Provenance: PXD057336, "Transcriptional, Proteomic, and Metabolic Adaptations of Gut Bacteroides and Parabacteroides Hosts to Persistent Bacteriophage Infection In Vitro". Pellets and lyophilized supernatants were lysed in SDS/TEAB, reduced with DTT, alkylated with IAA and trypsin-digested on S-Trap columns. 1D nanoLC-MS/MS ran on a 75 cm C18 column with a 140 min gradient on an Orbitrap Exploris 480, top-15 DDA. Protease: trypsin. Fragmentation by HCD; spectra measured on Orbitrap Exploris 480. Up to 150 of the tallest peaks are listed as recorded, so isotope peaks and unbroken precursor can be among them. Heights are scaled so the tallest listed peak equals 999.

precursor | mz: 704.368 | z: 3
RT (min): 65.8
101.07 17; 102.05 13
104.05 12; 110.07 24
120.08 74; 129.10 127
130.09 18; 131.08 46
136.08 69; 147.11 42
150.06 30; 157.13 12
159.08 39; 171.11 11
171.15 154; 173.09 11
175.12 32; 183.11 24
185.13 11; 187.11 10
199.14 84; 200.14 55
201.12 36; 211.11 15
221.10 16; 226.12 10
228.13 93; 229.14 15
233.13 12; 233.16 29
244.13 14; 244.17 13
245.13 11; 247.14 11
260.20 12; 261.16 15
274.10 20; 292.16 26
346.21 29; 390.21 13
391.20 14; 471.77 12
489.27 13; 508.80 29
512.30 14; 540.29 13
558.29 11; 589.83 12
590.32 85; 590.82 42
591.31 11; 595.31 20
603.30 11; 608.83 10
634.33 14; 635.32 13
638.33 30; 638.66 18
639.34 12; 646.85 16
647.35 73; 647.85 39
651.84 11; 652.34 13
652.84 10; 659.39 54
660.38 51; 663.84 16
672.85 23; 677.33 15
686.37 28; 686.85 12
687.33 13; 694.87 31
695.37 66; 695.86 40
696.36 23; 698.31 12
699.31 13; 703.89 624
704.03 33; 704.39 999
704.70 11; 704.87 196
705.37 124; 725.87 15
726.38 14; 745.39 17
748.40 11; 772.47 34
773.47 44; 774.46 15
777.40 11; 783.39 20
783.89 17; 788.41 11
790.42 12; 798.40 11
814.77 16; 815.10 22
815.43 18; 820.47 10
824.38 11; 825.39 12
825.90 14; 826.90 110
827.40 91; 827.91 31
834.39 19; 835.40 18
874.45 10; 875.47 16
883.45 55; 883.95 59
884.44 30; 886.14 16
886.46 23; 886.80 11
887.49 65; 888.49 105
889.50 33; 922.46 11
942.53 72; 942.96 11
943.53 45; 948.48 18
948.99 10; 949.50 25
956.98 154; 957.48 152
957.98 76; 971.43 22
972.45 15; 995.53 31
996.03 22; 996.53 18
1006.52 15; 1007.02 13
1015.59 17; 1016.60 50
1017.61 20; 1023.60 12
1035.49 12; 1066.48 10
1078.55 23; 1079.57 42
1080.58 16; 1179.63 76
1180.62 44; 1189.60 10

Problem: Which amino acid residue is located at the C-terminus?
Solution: K (lysine).

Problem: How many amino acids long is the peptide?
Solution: Number of residues: 19.

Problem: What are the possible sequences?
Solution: VVFLSDYAHHPAEIAQSVK
Conf.: 99%

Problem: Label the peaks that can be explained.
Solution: 101.07: imm(Q), 102.05: imm(E), 110.07: imm(H), 120.08: imm(F), 129.10: y1-H2O, 130.09: y1-NH3, 136.08: imm(Y), 147.11: y1, 171.15: a2, 199.14: b2, 346.21: b3, 471.77: y9²⁺, 540.29: y10²⁺, 608.83: y11²⁺, 638.33: y17³⁺, 638.66: y17³⁺ 13C, 725.87: y13²⁺, 726.38: y13²⁺ 13C, 783.39: y14²⁺, 783.89: y14²⁺ 13C, 826.90: y15²⁺, 827.40: y15²⁺ 13C, 827.91: y15²⁺ 13C2, 874.45: y16-H2O²⁺, 883.45: y16²⁺, 883.95: y16²⁺ 13C, 884.44: y16²⁺ 13C2, 942.53: y9, 943.53: y9 13C, 948.48: y17-NH3²⁺, 948.99: y17-NH3²⁺ 13C, 956.98: y17²⁺, 957.48: y17²⁺ 13C, 957.98: y17²⁺ 13C2, 1006.52: y18²⁺, 1007.02: y18²⁺ 13C, 1079.57: y10, 1080.58: y10 13C